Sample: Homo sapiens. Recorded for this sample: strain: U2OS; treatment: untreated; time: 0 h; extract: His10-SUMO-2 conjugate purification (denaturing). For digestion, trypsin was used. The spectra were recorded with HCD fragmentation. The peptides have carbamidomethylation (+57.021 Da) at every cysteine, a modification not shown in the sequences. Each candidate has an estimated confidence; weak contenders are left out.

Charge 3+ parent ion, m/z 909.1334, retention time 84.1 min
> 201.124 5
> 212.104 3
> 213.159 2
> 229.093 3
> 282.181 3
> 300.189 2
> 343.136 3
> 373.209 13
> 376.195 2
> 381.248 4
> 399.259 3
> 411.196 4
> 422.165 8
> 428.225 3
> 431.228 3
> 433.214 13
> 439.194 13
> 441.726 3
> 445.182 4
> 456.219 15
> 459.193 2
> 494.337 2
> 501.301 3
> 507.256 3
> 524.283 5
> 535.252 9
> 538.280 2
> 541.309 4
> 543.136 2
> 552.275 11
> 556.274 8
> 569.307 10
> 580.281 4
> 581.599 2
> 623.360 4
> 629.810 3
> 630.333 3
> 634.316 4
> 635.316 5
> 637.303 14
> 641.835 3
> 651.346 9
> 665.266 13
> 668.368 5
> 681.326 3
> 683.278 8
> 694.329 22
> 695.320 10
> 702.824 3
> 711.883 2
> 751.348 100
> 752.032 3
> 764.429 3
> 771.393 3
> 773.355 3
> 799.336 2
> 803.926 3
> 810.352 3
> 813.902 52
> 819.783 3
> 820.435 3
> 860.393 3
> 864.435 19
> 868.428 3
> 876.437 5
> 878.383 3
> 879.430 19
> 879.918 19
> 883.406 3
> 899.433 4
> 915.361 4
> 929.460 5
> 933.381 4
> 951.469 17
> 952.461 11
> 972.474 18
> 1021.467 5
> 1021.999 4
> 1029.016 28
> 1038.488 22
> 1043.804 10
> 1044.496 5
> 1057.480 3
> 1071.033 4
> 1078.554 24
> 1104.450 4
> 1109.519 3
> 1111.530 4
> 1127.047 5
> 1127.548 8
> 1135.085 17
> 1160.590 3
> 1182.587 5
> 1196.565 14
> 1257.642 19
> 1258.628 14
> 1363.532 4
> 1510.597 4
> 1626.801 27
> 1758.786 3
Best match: GGNNLLVISVMPGSQPSLNSEEKPEK isolated at M+1, probability 0.90
Mods: none | Monoisotopic mass: 2723.3800 Da | Intensity explained: 36% | Source protein: Zinc finger protein 827 (ZNF827, Q17R98) | Species: Homo sapiens | Observed mass: 2724.378 Da (M+1 peak) | Stretches of unproven order: G1-N3, S9-V10, P12-Q15, S17-E22, P24-K26
Fragment matches: 373.21 = y3; 501.30 = y4; 1160.59 = y10; 1257.64 = y11; 1626.80 = y15; 813.90 = y15²⁺; 879.43 = y16²⁺; 972.47 = y18²⁺; 1029.02 = y19²⁺; 1078.55 = y20²⁺; 1135.09 = y21²⁺; 229.09 = b3; 343.14 = b4; 456.22 = b5; 569.31 = b6; 668.37 = b7; 439.19 = b5-NH3; 552.28 = b6-NH3; 651.35 = b7-NH3; 764.43 = b8-NH3; 428.23 = a5; 541.31 = a6; 399.26 = int(VISV)